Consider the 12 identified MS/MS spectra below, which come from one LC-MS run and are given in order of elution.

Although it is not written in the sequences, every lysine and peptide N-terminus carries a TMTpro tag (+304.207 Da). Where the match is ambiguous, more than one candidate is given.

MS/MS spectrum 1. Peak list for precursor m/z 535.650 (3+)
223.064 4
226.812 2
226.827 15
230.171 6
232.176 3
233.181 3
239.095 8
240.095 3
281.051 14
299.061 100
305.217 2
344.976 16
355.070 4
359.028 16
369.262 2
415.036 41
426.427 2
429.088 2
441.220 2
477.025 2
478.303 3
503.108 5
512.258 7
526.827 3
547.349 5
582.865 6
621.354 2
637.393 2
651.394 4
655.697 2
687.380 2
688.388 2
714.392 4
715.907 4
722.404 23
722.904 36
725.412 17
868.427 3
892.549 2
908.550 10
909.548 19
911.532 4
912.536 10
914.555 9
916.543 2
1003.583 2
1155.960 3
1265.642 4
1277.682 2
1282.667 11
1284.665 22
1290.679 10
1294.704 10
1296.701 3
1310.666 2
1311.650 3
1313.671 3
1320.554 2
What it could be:
1. KLNEAHER [0.90]
Interpreted peaks: intact tag = 305.217 | b1++ = 369.262 | y3 = 441.220 | y4 = 512.258 | b4++ = 547.349 | b5++ = 582.865 | b6++ = 651.394 | y7 = 868.427

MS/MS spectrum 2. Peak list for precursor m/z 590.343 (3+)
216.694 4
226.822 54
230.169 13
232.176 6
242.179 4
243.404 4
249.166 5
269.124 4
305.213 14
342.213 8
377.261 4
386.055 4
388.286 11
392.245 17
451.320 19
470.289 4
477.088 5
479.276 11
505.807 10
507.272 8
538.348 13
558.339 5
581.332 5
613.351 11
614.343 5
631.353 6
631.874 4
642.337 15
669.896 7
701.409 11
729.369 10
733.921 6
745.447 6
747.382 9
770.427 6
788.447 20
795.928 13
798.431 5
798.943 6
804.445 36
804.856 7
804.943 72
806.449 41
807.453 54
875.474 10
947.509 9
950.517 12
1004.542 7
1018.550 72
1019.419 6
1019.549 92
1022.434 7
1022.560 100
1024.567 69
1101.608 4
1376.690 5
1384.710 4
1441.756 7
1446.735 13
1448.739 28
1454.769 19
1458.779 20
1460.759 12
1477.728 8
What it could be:
1. SDKAQSLQQR [0.90]
Interpreted peaks: intact tag = 305.213 | b1 = 392.245 | b3++ = 470.289 | a2 = 479.276 | b4++ = 505.807 | b2 = 507.272 | b6++ = 613.351 | y5 = 631.353 | y8++ = 631.874 | b7++ = 669.896 | b8++ = 733.921

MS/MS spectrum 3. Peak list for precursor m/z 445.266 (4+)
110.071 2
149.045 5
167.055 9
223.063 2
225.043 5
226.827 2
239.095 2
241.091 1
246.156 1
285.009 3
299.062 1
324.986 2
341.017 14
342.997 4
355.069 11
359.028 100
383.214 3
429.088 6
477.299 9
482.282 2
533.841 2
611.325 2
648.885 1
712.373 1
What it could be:
1. KTDLTEVHAR [0.90]
Interpreted peaks: H immonium = 110.071 | y2 = 246.156 | y3 = 383.214 | b3++ = 477.299 | y4 = 482.282 | b4++ = 533.841 | y5 = 611.325 | b6++ = 648.885 | y6 = 712.373

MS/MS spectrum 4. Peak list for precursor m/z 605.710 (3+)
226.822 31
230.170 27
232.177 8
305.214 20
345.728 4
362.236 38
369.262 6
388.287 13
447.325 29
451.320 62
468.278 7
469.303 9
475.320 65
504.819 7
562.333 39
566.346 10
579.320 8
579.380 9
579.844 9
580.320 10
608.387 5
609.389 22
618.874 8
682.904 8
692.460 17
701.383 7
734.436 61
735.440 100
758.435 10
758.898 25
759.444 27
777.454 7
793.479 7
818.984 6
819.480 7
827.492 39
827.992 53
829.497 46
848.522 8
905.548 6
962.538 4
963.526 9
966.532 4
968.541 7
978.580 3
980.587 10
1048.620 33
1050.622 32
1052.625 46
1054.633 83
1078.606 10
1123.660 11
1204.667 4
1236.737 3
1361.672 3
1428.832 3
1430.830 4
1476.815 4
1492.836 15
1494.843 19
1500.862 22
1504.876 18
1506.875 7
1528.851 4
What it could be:
1. KAEADIQK [0.99]
Interpreted peaks: intact tag = 305.214 | b1++ = 369.262 | y1 = 451.320 | b3++ = 469.303 | b4++ = 504.819 | b5++ = 562.333 | y2 = 579.380 | b6++ = 618.874 | b7++ = 682.904 | y3 = 692.460 | y7 = 1078.606 | b5 = 1123.660 | b6 = 1236.737

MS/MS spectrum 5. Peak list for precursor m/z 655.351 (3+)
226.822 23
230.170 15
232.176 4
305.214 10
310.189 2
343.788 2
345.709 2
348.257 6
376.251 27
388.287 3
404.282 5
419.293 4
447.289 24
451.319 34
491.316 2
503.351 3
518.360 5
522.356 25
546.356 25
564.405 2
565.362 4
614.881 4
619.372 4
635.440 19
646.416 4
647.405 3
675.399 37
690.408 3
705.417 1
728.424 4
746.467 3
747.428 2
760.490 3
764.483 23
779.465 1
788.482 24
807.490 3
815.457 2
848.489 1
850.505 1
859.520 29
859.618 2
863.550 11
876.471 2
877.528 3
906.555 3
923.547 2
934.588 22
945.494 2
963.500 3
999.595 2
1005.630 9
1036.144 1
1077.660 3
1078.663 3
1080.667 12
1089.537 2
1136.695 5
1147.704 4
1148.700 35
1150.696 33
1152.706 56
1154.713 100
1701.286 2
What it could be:
1. SVQAGESWSYNK [0.90]
Interpreted peaks: intact tag = 305.214 | y1 = 451.319 | b2 = 491.316 | y2 = 565.362 | b3 = 619.372 | b4 = 690.408 | y3 = 728.424 | b5 = 747.428 | y4 = 815.457 | b6 = 876.471 | b7-H2O = 945.494 | b7 = 963.500

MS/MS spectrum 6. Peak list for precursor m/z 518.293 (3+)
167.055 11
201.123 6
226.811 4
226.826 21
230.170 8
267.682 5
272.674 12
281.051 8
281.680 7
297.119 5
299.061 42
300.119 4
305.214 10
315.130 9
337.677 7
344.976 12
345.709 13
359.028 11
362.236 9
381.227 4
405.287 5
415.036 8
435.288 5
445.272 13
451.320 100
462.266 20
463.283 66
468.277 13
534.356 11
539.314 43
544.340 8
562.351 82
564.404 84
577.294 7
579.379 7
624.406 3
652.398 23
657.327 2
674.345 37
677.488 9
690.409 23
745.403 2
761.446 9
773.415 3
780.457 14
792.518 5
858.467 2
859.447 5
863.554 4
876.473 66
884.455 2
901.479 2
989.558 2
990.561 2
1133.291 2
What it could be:
1. YAIQVPDSVTR [0.99]
Interpreted peaks: intact tag = 305.214 | y6++ = 337.677 | y4 = 462.266 | b1 = 468.277 | b2 = 539.314 | y5 = 577.294 | a3 = 624.406 | b3 = 652.398 | y6 = 674.345 | y7 = 773.415 | b4 = 780.457 | y8 = 901.479
Likely co-fragmented peptide: GTVQADILK (3+, m/z 518.32): y1 = 451.320 | b2 = 463.283 | b3 = 562.351 | y2 = 564.404 | y3 = 677.488 | b4 = 690.409 | b5 = 761.446 | y4 = 792.518 | y5 = 863.554 | b6 = 876.473 | b7 = 989.558

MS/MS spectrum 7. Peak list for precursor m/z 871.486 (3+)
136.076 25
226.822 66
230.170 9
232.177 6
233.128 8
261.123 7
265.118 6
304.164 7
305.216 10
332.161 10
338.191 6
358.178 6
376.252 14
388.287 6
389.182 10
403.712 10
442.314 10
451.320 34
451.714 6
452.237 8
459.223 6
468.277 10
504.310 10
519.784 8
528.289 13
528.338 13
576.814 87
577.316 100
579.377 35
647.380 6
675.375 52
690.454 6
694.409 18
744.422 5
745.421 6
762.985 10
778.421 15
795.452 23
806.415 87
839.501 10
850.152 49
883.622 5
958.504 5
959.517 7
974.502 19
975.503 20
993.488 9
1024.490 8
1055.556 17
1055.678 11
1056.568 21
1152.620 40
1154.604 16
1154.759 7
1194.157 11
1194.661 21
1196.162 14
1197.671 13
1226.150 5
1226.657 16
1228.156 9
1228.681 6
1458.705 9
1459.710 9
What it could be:
1. YTGM[Oxidation]EADGSLLVGDKK [0.90]
Interpreted peaks: Y immonium = 136.076 | intact tag = 305.216 | y2++ = 442.314 | y1 = 451.320 | b1 = 468.277 | y4++ = 528.338 | y9++ = 762.985 | precursor-CH4SO+++ = 850.152 | y2 = 883.622 | b7-CH4SO = 1024.490 | y4 = 1055.678 | b11 = 1458.705 | b11 isotope = 1459.710
Likely co-fragmented peptide: AQGNMPAYGYTPPYTDGAK (3+, m/z 870.77): b2 = 504.310 | y3 = 579.377 | b4 = 675.375 | y4 = 694.409 | y5 = 795.452 | b5 = 806.415 | b7 = 974.502 | y8 = 1152.620

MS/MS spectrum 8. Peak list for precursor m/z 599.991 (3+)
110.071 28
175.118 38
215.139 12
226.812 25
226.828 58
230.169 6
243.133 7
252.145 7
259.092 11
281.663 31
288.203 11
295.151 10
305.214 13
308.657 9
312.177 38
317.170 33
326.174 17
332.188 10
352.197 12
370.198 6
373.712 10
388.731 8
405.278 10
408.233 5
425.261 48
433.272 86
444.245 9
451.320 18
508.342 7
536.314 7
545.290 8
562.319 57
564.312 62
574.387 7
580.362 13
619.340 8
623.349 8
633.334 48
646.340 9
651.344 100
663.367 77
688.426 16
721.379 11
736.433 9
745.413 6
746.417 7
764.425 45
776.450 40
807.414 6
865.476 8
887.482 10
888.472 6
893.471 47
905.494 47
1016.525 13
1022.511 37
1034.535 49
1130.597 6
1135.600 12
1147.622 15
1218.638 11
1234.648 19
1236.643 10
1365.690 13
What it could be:
1. QMSLEELTHLHR [0.99]
Interpreted peaks: H immonium = 110.071 | y1 = 175.118 | internal LT = 215.139 | internal LE = 243.133 | internal EE = 259.092 | y4++ = 281.663 | y2-NH3 = 295.151 | intact tag = 305.214 | y2 = 312.177 | y5++ = 332.188 | internal LTH = 352.197 | y6++ = 388.731 | a1 = 405.278 | y3-NH3 = 408.233 | y3 = 425.261 | b1 = 433.272 | y7-H2O++ = 444.245 | a2 = 536.314 | y4-NH3 = 545.290 | y4 = 562.319 | b2 = 564.312 | a3 = 623.349 | b3-H2O = 633.334 | y5-NH3 = 646.340 | b3 = 651.344 | y5 = 663.367 | a4 = 736.433 | b4-H2O = 746.417 | b4 = 764.425 | y6 = 776.450 | a5 = 865.476 | y7-H2O = 887.482 | y7-NH3 = 888.472 | b5 = 893.471 | y7 = 905.494 | y8-H2O = 1016.525 | b6 = 1022.511 | y8 = 1034.535 | y9-NH3 = 1130.597 | b7 = 1135.600 | y9 = 1147.622 | b8-H2O = 1218.638 | y10 = 1234.648 | b8 = 1236.643 | y11 = 1365.690

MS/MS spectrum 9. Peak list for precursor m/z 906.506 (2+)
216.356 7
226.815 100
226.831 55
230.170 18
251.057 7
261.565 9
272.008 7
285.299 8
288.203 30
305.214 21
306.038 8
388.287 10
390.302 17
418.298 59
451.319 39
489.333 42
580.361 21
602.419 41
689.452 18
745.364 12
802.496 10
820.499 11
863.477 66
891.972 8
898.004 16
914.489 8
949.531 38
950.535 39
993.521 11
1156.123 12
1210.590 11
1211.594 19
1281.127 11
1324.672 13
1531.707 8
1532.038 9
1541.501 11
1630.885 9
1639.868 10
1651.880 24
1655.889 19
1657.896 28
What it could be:
1. LAISMEPGEEK [0.99]
Interpreted peaks: intact tag = 305.214 | a1 = 390.302 | b1 = 418.298 | y1 = 451.319 | b2 = 489.333 | y2 = 580.361 | b3 = 602.419 | b4 = 689.452 | y5 = 863.477 | b6 = 949.531 | b6 isotope = 950.535 | y8 = 1210.590

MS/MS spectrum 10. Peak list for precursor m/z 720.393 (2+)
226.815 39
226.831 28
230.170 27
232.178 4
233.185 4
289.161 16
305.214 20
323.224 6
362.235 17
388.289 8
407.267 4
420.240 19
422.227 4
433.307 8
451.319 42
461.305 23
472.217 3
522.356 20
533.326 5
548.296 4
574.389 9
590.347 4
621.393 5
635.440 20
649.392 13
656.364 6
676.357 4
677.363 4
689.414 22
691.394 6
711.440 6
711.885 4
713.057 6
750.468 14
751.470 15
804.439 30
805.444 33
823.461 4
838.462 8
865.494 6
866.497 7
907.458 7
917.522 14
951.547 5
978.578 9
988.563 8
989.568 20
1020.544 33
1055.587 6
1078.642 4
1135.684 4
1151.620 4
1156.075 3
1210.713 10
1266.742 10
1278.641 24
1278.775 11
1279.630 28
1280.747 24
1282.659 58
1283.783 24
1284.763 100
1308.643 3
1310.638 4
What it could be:
1. DIGTFLAENR [0.90]
Interpreted peaks: y2 = 289.161 | intact tag = 305.214 | b1 = 420.240 | y4-NH3 = 472.217 | b2 = 533.326 | b3 = 590.347 | b4 = 691.394 | precursor-NH3++ = 711.885 | b5 = 838.462 | y8 = 907.458 | b6 = 951.547 | y9 = 1020.544 | b8 = 1151.620

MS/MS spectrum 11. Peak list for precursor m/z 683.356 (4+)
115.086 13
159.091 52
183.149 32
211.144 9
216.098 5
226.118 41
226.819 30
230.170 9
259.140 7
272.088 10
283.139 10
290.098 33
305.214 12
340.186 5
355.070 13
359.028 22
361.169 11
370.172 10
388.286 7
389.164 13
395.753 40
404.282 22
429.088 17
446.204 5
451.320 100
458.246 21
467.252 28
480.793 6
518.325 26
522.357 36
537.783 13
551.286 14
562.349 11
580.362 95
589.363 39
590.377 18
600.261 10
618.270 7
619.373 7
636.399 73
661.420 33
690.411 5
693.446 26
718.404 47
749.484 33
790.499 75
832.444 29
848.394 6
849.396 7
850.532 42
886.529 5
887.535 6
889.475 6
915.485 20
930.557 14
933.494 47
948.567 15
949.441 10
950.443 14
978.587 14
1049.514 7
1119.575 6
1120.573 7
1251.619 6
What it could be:
1. VNAENTWMSGPQYGTPIEK [0.99]
Interpreted peaks: W immonium = 159.091 | internal PI-CO = 183.149 | internal PI = 211.144 | internal NT = 216.098 | internal PQ = 226.118 | internal GPQ = 283.139 | intact tag = 305.214 | internal PIE = 340.186 | internal SGPQ = 370.172 | y4++ = 395.753 | b1 = 404.282 | internal GPQY = 446.204 | y1 = 451.320 | b2 = 518.325 | y2-H2O = 562.349 | y2 = 580.362 | b3 = 589.363 | a4 = 690.411 | y3 = 693.446 | b4 = 718.404 | y4 = 790.499 | b5 = 832.444 | b6-H2O = 915.485 | y6-H2O = 930.557 | b6 = 933.494 | y6 = 948.567 | b7 = 1119.575 | b7 isotope = 1120.573
Likely co-fragmented peptide: TLAAPQLVTGQVEEMR (3+, m/z 683.04): b4 = 661.420 | y7 = 848.394 | b6 = 886.529 | y8 = 949.441

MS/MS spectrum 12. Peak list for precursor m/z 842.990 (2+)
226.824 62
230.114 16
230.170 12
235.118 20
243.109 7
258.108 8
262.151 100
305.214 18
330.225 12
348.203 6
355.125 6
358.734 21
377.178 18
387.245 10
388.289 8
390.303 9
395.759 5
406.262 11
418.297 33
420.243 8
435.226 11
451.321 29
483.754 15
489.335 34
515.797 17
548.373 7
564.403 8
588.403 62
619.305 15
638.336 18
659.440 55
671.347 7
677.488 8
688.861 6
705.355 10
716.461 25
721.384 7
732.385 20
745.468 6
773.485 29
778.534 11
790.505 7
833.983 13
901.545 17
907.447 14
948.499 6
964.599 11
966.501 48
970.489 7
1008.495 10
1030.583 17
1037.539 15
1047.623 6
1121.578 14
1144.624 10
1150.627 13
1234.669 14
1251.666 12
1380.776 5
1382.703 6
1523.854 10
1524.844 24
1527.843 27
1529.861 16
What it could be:
1. TWEGETLLK [0.90]
Interpreted peaks: intact tag = 305.214 | b1 = 406.262 | y1 = 451.321 | y2 = 564.403 | y3 = 677.488 | b3 = 721.384 | y4 = 778.534 | precursor-H2O++ = 833.983 | b5 = 907.447 | y6 = 964.599 | b6 = 1008.495 | b7 = 1121.578 | b8 = 1234.669

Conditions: The sample analysed here came from Bdellovibrio bacteriovorus HD100. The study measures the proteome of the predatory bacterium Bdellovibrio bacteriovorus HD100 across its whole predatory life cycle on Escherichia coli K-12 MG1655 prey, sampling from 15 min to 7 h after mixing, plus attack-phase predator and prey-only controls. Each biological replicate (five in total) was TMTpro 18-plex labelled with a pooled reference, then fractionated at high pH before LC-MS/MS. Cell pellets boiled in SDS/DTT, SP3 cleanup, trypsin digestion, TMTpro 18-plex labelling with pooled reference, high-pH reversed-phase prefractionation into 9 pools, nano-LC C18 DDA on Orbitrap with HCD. Recorded for this sample: strain: HD100 and K-12 MG1655; material: cell pellet; genotype: wild type; medium: Ca/HEPES buffer. Protein digestion was performed with trypsin. The instrument used was Orbitrap Fusion Lumos.